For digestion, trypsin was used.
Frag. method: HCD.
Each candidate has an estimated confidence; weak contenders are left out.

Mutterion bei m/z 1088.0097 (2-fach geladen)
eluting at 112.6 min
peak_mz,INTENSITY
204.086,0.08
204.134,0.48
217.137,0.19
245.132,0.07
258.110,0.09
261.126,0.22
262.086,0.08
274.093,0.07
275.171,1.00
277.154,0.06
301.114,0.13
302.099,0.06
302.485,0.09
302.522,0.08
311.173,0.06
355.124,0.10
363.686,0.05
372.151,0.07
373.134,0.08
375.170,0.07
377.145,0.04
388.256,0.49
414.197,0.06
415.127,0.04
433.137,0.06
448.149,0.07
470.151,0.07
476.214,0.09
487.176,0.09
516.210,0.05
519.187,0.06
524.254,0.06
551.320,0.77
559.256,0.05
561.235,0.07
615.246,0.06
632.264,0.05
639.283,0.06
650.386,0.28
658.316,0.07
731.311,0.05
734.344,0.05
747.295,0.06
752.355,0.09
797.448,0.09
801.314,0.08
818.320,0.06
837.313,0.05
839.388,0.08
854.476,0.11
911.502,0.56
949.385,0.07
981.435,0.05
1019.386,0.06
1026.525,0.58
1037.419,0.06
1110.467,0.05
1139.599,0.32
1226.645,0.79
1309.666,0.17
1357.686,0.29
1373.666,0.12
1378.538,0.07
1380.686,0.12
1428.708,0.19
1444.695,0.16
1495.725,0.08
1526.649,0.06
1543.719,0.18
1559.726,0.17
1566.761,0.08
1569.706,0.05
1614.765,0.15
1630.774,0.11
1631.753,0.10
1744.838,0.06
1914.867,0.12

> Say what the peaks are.
204.13 (y2), 258.11 (internal-GEA), 261.13 (b2), 262.09 (internal-M(ox)N), 275.17 (y3), 277.15 (internal-YI), 301.11 (internal-NGE), 311.17 (b3-64), 372.15 (internal-NGEA), 373.13 (internal-GEAD), 375.17 (b3), 377.15 (internal-DGGF), 388.26 (y4), 448.15 (internal-M(ox)NGE), 551.32 (y5), 561.24 (b5), 615.25 (b6-17), 632.26 (b6), 650.39 (y6), 747.30 (b7), 797.45 (y7), 801.31 (b8-17), 818.32 (b8), 854.48 (y8), 911.50 (y9), 949.39 (b9), 1019.39 (b10-17), 1026.53 (y10), 1139.60 (y11), 1226.65 (y12), 1357.69 (y13), 1378.54 (b14), 1428.71 (y14), 1543.72 (y15), 1614.77 (y16), 1914.87 (y19)

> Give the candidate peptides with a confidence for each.
1. IM(ox)NGEADAMSLDGGFVYIAGK [99%]

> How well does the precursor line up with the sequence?
Expected m/z 1088.0085; deviation +1.1 ppm.

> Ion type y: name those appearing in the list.
y2, y3, y4, y5, y6, y7, y8, y9, y10, y11, y12, y13, y14, y15, y16 and y19.

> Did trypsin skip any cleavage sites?
The peptide contains none.

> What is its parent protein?
Serotransferrin (TF, P02787), residues 400 to 420.